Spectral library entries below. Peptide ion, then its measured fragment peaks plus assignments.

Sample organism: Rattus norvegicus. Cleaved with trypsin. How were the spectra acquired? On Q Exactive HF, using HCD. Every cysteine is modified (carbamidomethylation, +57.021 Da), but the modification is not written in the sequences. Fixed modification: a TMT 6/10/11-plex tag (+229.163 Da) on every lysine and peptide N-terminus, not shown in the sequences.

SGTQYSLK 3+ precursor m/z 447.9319
101.072 (151) [imm. Q] 110.072 (508) 112.087 (93) 120.081 (133) 136.076 (990) [imm. Y] 158.093 (104) 168.056 (50) 169.134 (90) 173.129 (107) 173.149 (49)
175.119 (333) 217.636 (87) 217.657 (231) 217.691 (53) 230.171 (690) [cleaved tag] 248.181 (852) 269.125 (51) 273.213 (83) 293.163 (48) 301.208 (465)
315.262 (50) 343.256 (103) 360.030 (162) 361.027 (184) 361.233 (112) 362.027 (416) 374.224 (82) [b2] 376.222 (51) 376.276 (999) [y1] 402.221 (84)
420.286 (228) 437.793 (106) 439.258 (67) 444.303 (58) 444.802 (82) 457.260 (155) [b3-H2O] 475.272 (270) [b3] 487.309 (57) 489.361 (428) [y2] 492.301 (179)
504.335 (107) 544.332 (124) 546.845 (250) 557.325 (56) 572.395 (64) 575.337 (98) [a4] 576.397 (323) [y3] 577.390 (87) 591.371 (142) 591.867 (187)
603.329 (522) [b4] 628.366 (107) 664.355 (93) 687.429 (48) 697.392 (56) 699.377 (62) 719.423 (59) 735.407 (54) 736.412 (176) 738.409 (192)
739.442 (164) 741.426 (70) 766.395 (59) [b5] 835.414 (56) [b6-H2O]
P(correct): 99%

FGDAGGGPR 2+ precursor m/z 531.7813
100.112 (77) 101.071 (94) 108.748 (57) 110.072 (279) 112.087 (130) [imm. R-NH3] 115.086 (73) 136.076 (416) 140.083 (56) 158.092 (196) [y1-NH3] 175.119 (583) [y1]
175.156 (74) 188.160 (99) 212.140 (98) 218.216 (202) 218.243 (283) 230.171 (999) [cleaved tag] 248.181 (236) 255.146 (431) [y2-NH3] 273.214 (62) 293.170 (75)
302.175 (135) 304.316 (64) 306.160 (148) 312.164 (173) [y3-NH3] 316.175 (96) 342.200 (58) 349.244 (74) [a1] 359.212 (62) 367.228 (137) 369.189 (70) [y4-NH3]
376.276 (455) 377.235 (120) [b1] 450.267 (99) 468.273 (169) 477.324 (311) 489.361 (64) 514.271 (737) [y6] 515.283 (175) 539.336 (70) 549.286 (445) [b3]
620.325 (82) [b4] 631.342 (302) 662.402 (131) 677.342 (86) [b5] 686.315 (158) [y8] 734.360 (199) [b6] 744.424 (119) 758.422 (95) 760.405 (82) 777.419 (101)
791.385 (370) [b7] 833.379 (120) 834.400 (104) 848.464 (92) 887.419 (79) 888.419 (84) 889.424 (111) 890.414 (64) 891.400 (71) 904.423 (262)
905.429 (540) 906.436 (639) 907.450 (419) 908.440 (328)
P(correct): 99%